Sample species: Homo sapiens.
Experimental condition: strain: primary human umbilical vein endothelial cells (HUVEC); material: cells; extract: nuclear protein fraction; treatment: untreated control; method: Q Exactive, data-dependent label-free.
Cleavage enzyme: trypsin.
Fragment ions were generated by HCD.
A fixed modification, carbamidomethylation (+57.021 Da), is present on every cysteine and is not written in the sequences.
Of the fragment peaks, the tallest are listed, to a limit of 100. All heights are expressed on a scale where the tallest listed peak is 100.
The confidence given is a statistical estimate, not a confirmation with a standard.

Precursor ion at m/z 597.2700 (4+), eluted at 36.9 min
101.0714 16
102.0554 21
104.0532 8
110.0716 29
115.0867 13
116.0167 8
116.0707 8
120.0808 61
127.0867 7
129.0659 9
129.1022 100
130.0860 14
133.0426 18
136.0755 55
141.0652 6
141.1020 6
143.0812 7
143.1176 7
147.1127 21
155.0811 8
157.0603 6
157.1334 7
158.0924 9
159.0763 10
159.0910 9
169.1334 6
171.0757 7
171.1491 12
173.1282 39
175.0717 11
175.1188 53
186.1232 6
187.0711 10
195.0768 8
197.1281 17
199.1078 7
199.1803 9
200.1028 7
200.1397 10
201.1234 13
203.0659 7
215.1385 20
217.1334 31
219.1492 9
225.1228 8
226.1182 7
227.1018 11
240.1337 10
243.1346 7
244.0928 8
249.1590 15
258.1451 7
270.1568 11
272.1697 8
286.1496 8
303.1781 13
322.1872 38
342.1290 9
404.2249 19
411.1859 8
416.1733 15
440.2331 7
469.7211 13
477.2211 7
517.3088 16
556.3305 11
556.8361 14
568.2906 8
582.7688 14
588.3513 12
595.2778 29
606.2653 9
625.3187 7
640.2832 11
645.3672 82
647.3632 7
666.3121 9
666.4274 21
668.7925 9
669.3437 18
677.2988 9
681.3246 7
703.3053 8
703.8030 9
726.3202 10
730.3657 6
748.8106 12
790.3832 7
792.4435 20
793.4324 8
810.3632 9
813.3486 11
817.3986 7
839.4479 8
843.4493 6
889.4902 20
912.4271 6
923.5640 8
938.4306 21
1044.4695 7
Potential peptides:
  KSEAQHEQPEDGCPFGALTQR at M+1 (0.90)
Modified residues: only the fixed ones
Molecular formula: C99H153N31O36S
Calculated monoisotopic mass: 2384.0815 Da
Taxon: Homo sapiens
Residues the ladder does not order: K1-H6, E7-Q8, P9-E10
Ions assigned: 101.07 (imm. Q); 102.06 (imm. E); 110.07 (imm. H); 120.08 (imm. F); 133.04 (imm. C(cam)); 158.09 (y1-17); 175.12 (y1); 199.11 (b2-17); 286.15 (y2-17); 303.18 (y2); 342.13 (internal PED); 404.22 (y3); 469.72 (b8^2+); 517.31 (y4); 582.77 (b10^2+); 588.35 (y5); 640.28 (b11^2+); 645.37 (y6); 668.79 (b12^2+); 681.32 (b6); 748.81 (b13^2+); 792.44 (y7); 889.49 (y8); 938.43 (b8)